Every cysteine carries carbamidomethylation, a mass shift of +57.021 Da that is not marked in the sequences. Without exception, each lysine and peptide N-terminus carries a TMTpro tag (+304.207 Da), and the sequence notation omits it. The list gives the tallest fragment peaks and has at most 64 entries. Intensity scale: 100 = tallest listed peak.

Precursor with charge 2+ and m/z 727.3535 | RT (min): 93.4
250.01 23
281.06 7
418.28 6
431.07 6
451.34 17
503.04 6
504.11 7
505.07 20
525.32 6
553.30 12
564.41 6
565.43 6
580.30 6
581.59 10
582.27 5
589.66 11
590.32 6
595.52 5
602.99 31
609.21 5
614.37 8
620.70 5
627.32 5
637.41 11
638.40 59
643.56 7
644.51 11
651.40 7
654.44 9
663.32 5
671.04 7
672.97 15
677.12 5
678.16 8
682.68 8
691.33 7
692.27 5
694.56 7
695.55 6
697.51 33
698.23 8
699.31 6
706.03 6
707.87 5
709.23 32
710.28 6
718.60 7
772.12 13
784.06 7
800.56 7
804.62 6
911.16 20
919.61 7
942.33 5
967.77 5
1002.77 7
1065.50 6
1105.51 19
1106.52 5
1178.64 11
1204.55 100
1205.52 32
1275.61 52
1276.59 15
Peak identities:
m/z 250.01: y2
m/z 627.32: y5
m/z 418.28: b1
m/z 942.33: b5
m/z 1105.51: b6
m/z 1204.55: b7
m/z 1275.61: b8
m/z 609.21: y5-H2O
m/z 694.56: b3-H2O
m/z 1106.52: b6 iso1
m/z 1205.52: b7 iso1
m/z 1276.59: b8 iso1
Likeliest peptide: IFFDDYVAC
Confidence: near certain, 99%
Mods: only the fixed ones
Elemental formula: C62[13C]7H97N11[15N]2O19S
Precursor mass error: +0.3 ppm
Share of listed intensity explained: 34%
Protein's organism: Homo sapiens
Precursor neutral mass: 1452.692 Da
Residues the ladder does not order: F2-D4

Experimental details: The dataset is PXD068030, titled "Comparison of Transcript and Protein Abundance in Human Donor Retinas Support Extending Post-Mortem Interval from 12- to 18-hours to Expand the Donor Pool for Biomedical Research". The sample originates from Homo sapiens. Experimental condition: material: retina (macular punch inferior to fovea); mixed in multiplex: post-mortem interval 12 h and 18 h, 7 donors; fraction: high pH fraction 25% acetonitrile. Digest: trypsin. MS/MS on Orbitrap Eclipse, fragmentation by CID. Fragment m/z values are accurate only to about 0.5.